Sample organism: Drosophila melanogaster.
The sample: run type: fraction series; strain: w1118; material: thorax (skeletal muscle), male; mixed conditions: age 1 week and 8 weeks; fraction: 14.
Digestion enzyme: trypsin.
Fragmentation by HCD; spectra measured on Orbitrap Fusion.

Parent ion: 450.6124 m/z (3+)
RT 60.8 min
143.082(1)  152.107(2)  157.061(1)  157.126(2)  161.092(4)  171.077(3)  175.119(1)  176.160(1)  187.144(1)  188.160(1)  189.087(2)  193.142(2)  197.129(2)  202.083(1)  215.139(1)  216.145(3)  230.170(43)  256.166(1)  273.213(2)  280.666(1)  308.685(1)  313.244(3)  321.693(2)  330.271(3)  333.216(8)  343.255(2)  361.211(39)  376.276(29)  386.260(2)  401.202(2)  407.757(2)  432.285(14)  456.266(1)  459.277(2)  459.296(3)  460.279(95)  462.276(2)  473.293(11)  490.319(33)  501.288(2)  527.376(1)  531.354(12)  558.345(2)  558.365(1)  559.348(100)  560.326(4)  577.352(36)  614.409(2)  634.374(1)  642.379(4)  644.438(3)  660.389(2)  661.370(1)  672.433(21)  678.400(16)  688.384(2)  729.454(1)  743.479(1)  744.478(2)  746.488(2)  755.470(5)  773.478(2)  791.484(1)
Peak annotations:
y1 +K(tmt)	376.276
y2 +N	490.319
y3 +S	577.352
y4 +T	678.400
y5 +L	791.484
b1 +(tmt)-M	361.211
b2 +V	460.279
b3 +V	559.348
b4 +L	672.433
b5 +T	773.478
y2-NH3	473.293
y3-NH3	560.326
y3-NH3^2	280.666
y4-H2O	660.389
y4-NH3	661.370
b5-H2O	755.470
a1	333.216
a2	432.285
a3	531.354
a4	644.438
int. TS-CO	161.092
int. TS-H2O	171.077
int. LT-CO	187.144
int. TS	189.087
int. LT-H2O	197.129
int. SN	202.083
int. LT	215.139
cleaved tag	230.170
Candidates: {"(tmt)-MVVLTSNK(tmt)": 0.99}
Modified residues: a TMT 6/10/11-plex tag on the N-terminus and a TMT 6/10/11-plex tag on K8
Formula: C54[13C]8H110N12[15N]2O16S
Theoretical neutral mass: 1348.8154 Da
Error: -0.0 ppm
Share of listed intensity explained: 89%
Bonds covered: 7 of 7
Protein: LD07162p (vig, Q9V426)
Residues: 329-336
Neutral mass: 1348.815 Da